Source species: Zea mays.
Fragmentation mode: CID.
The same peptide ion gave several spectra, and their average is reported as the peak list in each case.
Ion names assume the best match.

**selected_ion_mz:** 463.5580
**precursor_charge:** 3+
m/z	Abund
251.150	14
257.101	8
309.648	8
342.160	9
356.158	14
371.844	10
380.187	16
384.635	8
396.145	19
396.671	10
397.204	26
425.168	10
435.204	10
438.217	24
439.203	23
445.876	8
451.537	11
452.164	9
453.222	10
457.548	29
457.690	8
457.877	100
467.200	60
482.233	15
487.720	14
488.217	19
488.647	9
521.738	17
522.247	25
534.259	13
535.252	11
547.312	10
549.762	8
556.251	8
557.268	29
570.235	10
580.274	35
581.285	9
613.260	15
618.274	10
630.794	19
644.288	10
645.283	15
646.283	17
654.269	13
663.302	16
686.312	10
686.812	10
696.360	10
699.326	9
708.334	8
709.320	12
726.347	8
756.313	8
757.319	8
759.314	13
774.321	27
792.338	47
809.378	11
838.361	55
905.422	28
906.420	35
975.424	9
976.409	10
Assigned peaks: 251.15 int(HL) | 371.84 y9^3 | 380.19 int(HLE) | 396.15 int(EEH) | 396.67 y6^2 | 397.20 y3 | 453.22 y7^2 | 457.55 precursor-H2O^3 | 457.88 precursor-NH3^3 | 467.20 b4-NH3 | 487.72 b8-H2O^2 | 488.22 b8-NH3^2 | 521.74 y8^2 | 534.26 y4 | 557.27 y9^2 | 580.27 b5-NH3 | 581.29 b5-NH3 isotope | 613.26 b10-NH3^2 | 630.79 y10^2 | 645.28 y5-H2O | 646.28 y5-NH3 | 663.30 y5 | 708.33 b6-H2O | 709.32 b6-NH3 | 726.35 b6 | 774.32 y6-H2O | 792.34 y6 | 838.36 b7-NH3 | 905.42 y7 | 975.42 b8-NH3
Sequence: QFAHLEEHYSK
Certainty: almost certain
Lower-ranked matches: none
Elemental formula: C63H89N17O19
Order taken from the database: Y9-K11